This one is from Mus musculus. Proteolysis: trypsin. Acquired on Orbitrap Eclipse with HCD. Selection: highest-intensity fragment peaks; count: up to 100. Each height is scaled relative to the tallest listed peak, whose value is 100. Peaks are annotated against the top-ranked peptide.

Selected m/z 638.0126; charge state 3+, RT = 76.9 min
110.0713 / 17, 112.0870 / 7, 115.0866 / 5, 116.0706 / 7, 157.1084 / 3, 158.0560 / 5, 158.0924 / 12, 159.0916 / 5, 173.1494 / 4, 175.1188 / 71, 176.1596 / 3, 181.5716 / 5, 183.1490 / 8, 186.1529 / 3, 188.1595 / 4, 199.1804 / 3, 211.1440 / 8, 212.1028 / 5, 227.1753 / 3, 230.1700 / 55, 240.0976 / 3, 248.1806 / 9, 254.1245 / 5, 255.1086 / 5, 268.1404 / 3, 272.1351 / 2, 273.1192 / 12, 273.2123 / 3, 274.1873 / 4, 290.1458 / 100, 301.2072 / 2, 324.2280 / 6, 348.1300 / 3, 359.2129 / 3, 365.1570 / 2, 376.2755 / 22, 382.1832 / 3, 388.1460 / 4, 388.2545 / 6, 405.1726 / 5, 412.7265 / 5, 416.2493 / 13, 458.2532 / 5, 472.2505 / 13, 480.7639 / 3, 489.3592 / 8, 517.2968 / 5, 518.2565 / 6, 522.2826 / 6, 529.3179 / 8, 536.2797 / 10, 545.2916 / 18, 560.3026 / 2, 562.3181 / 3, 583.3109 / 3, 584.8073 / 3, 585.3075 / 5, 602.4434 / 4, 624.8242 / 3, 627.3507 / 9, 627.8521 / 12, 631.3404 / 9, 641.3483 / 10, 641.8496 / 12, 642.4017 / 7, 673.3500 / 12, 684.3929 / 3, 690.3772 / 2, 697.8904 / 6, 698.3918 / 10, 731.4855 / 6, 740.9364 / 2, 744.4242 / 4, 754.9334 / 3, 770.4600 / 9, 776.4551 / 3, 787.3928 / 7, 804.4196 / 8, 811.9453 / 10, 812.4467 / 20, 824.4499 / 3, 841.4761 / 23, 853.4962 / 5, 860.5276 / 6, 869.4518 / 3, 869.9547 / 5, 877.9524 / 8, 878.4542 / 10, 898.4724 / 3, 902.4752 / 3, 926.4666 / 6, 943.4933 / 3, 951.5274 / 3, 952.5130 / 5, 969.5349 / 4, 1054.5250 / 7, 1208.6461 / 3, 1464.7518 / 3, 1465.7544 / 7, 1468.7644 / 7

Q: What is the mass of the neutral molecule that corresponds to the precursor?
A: 1911.016 Da, the result of (m/z minus 1.00728) times 3.

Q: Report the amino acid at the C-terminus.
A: Arginine (R)

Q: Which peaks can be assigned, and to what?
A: {"175.1188": "y1+ +R", "290.1458": "y2+ +D", "405.1726": "y3+ +D", "518.2565": "y4+ +L", "631.3404": "y5+ +L", "744.4242": "y6+ +L", "841.4761": "y7+ +P", "969.5349": "y8+ +Q", "416.2493": "b1+ +(tmt)-W", "545.2916": "b2+ +E", "673.3500": "b3+ +Q", "787.3928": "b4+ +N", "943.4933": "b5+ +R", "472.2505": "b5++", "536.2797": "b6++ +Q", "584.8073": "b7++ +P", "641.3483": "b8++ +L", "697.8904": "b9++ +L", "811.9453": "b11++ +LD", "869.4518": "b12++ +D", "157.1084": "y1-H2O+", "158.0924": "y1-NH3+", "272.1351": "y2-H2O+", "273.1192": "y2-NH3+", "388.1460": "y3-NH3+", "824.4499": "y7-NH3+", "412.7265": "y7-NH3++", "951.5274": "y8-H2O+", "952.5130": "y8-NH3+", "926.4666": "b5-NH3+", "1054.5250": "b6-NH3+", "388.2545": "a1+", "517.2968": "a2+", "183.1490": "internal PL-CO", "199.1804": "internal LL-CO", "211.1440": "internal PL", "227.1753": "internal LL", "324.2280": "internal PLL", "112.0870": "immonium R-NH3", "159.0916": "immonium W", "230.1700": "cleaved tag", "641.8496": "b8++ iso1", "869.9547": "b12++ iso1"}

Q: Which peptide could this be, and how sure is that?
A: (tmt)-WEQNRQPLLLDDR (secure, 99%)
Probably co-isolated: (tmt)-EIGLQM(ox)HEELLK(tmt), charge 3, m/z 638.70; its peaks: y1+ 376.2755, y2+ 489.3592, b3+ 529.3179, y3+ 602.4434, b4+ 642.4017, y4+ 731.4855, b5+ 770.4600, y5+ 860.5276